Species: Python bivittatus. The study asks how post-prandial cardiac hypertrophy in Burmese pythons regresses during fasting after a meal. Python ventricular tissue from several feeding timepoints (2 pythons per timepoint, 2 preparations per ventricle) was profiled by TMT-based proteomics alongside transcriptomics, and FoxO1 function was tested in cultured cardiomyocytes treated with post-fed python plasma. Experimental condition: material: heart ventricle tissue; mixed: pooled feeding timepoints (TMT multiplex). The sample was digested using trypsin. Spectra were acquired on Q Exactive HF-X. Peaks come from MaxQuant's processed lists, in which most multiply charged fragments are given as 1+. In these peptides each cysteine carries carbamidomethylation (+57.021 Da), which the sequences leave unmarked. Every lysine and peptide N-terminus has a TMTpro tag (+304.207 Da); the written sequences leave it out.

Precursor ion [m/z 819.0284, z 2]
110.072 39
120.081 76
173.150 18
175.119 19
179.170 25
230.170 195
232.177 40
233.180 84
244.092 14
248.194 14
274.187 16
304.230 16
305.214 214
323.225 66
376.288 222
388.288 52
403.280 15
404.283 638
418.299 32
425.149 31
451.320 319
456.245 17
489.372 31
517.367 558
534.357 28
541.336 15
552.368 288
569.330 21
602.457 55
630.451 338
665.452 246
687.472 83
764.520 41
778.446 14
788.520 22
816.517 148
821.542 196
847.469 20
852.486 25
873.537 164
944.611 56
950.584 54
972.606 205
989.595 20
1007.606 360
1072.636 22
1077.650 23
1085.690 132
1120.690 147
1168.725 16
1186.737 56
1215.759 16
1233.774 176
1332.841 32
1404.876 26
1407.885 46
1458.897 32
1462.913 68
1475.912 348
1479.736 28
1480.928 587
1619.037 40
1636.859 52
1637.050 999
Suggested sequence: VLIGEGVLTK - near certain, 99%
Modifications: only the fixed ones | Molecular formula: C63[13C]14H135N13[15N]4O20 | Calculated mass: 1636.0420 Da | Source protein: Pleckstrin homology domain-containing family F member 2 (PLEKHF2, A0A9F5IT24) | Position in protein: 35-44 | Species: Python bivittatus
Ions assigned:
244.092  int GEG
305.214  tag ion
376.288  a1
404.283  b1
451.320  y1
489.372  a2
517.367  b2
534.357  y2-H2O
552.368  y2
602.457  a3
630.451  b3
665.452  y3
687.472  b4
764.520  y4
788.520  a5
816.517  b5
821.542  y5
873.537  b6
944.611  a7
950.584  y6
972.606  b7
989.595  y7-H2O
1007.606  y7
1085.690  b8
1120.690  y8
1168.725  b9-H2O
1186.737  b9
1215.759  y9-H2O
1233.774  y9
1637.050  precursor